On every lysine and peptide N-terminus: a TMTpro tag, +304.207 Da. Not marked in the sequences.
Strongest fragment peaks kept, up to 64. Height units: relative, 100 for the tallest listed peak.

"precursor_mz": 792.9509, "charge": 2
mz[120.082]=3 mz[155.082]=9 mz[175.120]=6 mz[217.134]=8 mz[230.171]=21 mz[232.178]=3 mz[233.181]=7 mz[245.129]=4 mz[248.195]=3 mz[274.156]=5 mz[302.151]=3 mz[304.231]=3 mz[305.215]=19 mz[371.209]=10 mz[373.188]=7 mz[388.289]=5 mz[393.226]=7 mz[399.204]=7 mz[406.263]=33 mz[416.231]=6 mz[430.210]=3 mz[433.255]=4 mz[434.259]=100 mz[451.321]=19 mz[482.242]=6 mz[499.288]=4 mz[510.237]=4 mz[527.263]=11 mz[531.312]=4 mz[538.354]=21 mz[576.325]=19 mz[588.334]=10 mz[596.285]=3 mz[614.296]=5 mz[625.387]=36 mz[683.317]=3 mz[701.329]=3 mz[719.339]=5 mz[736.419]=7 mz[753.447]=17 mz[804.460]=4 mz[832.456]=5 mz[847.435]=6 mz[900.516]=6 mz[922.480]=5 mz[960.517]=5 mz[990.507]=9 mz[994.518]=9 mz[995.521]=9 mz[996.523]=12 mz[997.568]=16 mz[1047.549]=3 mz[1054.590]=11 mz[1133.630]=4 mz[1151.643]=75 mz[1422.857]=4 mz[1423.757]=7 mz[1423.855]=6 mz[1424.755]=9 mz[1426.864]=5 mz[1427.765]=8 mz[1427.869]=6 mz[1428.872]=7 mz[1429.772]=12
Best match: EPGPFQSSK
Conf.: 99%
Modified residues: only the fixed ones; Molecular formula: C59[13C]14H115N13[15N]4O21; Error: +4.3 ppm; Explained intensity: 69%; Bonds covered: 8 of 8; Protein's organism: Mus musculus; Observed mass: 1583.887 Da; Order not shown by the fragments: none
Peak assignments:
mz[120.082]=3(immonium F) mz[155.082]=9(internal-PG) mz[175.120]=6(unknown) mz[217.134]=8(internal-PF-CO) mz[230.171]=21(unknown) mz[232.178]=3(unknown) mz[233.181]=7(unknown) mz[245.129]=4(internal-PF) mz[248.195]=3(unknown) mz[274.156]=5(unknown) mz[302.151]=3(internal-GPF) mz[304.231]=3(unknown) mz[305.215]=19(cleaved tag) mz[371.209]=10(unknown) mz[373.188]=7(internal-PFQ) mz[388.289]=5(unknown) mz[393.226]=7(unknown) mz[399.204]=7(internal-PGPF) mz[406.263]=33(a1) mz[416.231]=6(unknown) mz[430.210]=3(internal-GPFQ) mz[433.255]=4(unknown) mz[434.259]=100(b1) mz[451.321]=19(y1) mz[482.242]=6(unknown) mz[499.288]=4(y6++) mz[510.237]=4(unknown) mz[527.263]=11(internal-PGPFQ) mz[531.312]=4(b2) mz[538.354]=21(y2) mz[576.325]=19(y8++) mz[588.334]=10(b3) mz[596.285]=3(unknown) mz[614.296]=5(internal-PGPFQS) mz[625.387]=36(y3) mz[683.317]=3(unknown) mz[701.329]=3(unknown) mz[719.339]=5(unknown) mz[736.419]=7(y4-NH3) mz[753.447]=17(y4) mz[804.460]=4(a5) mz[832.456]=5(b5) mz[847.435]=6(unknown) mz[900.516]=6(y5) mz[922.480]=5(unknown) mz[960.517]=5(b6) mz[990.507]=9(unknown) mz[994.518]=9(unknown) mz[995.521]=9(unknown) mz[996.523]=12(unknown) mz[997.568]=16(y6) mz[1047.549]=3(b7) mz[1054.590]=11(y7) mz[1133.630]=4(y8-H2O) mz[1151.643]=75(y8) mz[1422.857]=4(unknown) mz[1423.757]=7(unknown) mz[1423.855]=6(unknown) mz[1424.755]=9(unknown) mz[1426.864]=5(unknown) mz[1427.765]=8(unknown) mz[1427.869]=6(unknown) mz[1428.872]=7(unknown) mz[1429.772]=12(unknown)

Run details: Sample from Mus musculus. Recorded for this sample: run type: fraction series; material: liver; fraction: 40. Protein digestion was performed with trypsin. Acquisition details: instrument Orbitrap Exploris 480, fragmentation HCD.